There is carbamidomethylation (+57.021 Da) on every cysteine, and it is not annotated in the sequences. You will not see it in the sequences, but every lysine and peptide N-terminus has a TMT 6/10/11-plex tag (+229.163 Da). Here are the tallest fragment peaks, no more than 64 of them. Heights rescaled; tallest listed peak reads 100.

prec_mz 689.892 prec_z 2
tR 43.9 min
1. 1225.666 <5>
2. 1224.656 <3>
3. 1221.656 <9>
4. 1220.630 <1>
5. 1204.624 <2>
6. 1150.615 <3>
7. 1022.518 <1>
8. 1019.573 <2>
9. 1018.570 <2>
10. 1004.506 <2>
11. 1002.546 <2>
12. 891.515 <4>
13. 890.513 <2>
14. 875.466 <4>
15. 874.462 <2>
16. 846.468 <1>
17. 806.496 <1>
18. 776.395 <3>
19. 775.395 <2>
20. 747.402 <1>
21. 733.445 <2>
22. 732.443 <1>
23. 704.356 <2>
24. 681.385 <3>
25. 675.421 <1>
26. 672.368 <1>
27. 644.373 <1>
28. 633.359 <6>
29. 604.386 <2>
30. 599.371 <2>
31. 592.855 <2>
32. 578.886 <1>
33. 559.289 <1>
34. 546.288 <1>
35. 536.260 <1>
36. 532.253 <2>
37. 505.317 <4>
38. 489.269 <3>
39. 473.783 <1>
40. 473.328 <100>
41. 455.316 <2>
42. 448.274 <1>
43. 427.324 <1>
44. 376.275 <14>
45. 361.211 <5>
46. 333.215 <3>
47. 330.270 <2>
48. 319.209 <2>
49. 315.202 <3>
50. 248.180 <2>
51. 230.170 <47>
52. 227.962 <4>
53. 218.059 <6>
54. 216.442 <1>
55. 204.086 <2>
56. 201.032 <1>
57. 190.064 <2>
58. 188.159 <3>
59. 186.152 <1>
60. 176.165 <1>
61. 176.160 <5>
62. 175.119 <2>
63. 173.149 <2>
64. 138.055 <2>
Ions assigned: y1 +K (376.28) | y2 +E (505.32) | y3 +V (604.39) | y4 +A (675.42) | y5 +G (732.44) | y7 +GT (890.51) | y8 +Q (1018.57) | b1 +M (361.21) | b2 +Q (489.27) | b3 +G (546.29) | b5 +TG (704.36) | b6 +A (775.40) | b7 +V (874.46) | a1 (333.22) | a6 (747.40) | a7 (846.47) | whole tag (230.17)
Ranking: {"MQGTGAVEK": "99%"}
Modified residues: only the fixed ones | Formula: C53[13C]8H105N13[15N]2O18S | Monoisotopic mass: 1377.7692 Da | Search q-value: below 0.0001 | Neutral mass: 1377.769 Da | Order not shown by the fragments: none

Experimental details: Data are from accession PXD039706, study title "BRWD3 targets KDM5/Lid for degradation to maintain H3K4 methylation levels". The sample was sourced from Drosophila melanogaster. Recorded for this sample: material: embryos; time: 18-24 h after egg laying; extract: anti-HA immunoprecipitation; mixed conditions: BRWD3-HA IP and Oregon-R control IP, 3 replicates each. The protein sample was treated with trypsin for digestion. Instrument = Orbitrap Fusion; fragmentation = HCD.